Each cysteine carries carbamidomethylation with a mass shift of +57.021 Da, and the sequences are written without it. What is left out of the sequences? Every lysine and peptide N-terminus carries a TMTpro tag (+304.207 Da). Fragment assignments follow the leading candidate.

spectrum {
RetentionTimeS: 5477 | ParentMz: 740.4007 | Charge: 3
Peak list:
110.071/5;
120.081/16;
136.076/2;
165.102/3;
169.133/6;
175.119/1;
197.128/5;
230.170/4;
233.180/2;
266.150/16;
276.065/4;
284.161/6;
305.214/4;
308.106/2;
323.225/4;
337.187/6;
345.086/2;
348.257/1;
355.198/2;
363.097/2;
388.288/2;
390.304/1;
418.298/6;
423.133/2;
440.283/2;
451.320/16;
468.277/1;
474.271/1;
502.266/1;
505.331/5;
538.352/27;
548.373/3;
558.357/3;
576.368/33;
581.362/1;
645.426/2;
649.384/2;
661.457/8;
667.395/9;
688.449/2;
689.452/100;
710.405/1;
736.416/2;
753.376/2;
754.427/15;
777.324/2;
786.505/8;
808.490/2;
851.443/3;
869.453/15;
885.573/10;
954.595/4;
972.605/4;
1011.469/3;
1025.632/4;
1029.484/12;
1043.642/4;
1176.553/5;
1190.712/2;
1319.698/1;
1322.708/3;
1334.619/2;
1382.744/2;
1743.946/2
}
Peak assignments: y1 at 451.320 | y2 at 538.352 | y3 at 667.395 | y4 at 754.427 | y5 at 869.453 | y6 at 1029.484 | y7 at 1176.553 | y9 at 1334.619 | b1 at 418.298 | b2 at 505.331 | b3 at 576.368 | b4 at 689.452 | b5 at 786.505 | b6 at 885.573 | b7 at 972.605 | b8 at 1043.642 | b9 at 1190.712 | y3-H2O at 649.384 | y4-H2O at 736.416 | y5-H2O at 851.443 | y6-H2O at 1011.469 | b3-H2O at 558.357 | b7-H2O at 954.595 | b8-H2O at 1025.632 | a1 at 390.304 | a3 at 548.373 | a4 at 661.457 | int(PV-CO) at 169.133 | int(PV) at 197.128 | int(PVS-H2O) at 266.150 | int(CD) at 276.065 | int(PVS) at 284.161 | int(FC) at 308.106 | int(CDS-H2O) at 345.086 | int(PVSA) at 355.198 | int(CDS) at 363.097 | int(FCD) at 423.133 | int(PVSAF) at 502.266 | immonium F at 120.081 | tag ion at 305.214
Potential peptides:
  LSAIPVSAFCDSESK [99%]
Formula: C85[13C]14H161N19[15N]4O31S; Monoisotopic mass: 2218.1801 Da; Precursor error: +0.1 ppm; Bond coverage: 14 of 14; Order not fixed by the main ion series: none

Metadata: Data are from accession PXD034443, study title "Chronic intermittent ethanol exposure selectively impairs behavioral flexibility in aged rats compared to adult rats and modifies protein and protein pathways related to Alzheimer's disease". In terms of species, the sample is from Rattus norvegicus. Experimental condition: material: hippocampus; time: young adult (8 weeks old at start); tmt mix: ethanol gavage and water gavage rats; fraction: 9. Proteins were digested with trypsin. Instrument = Q Exactive HF.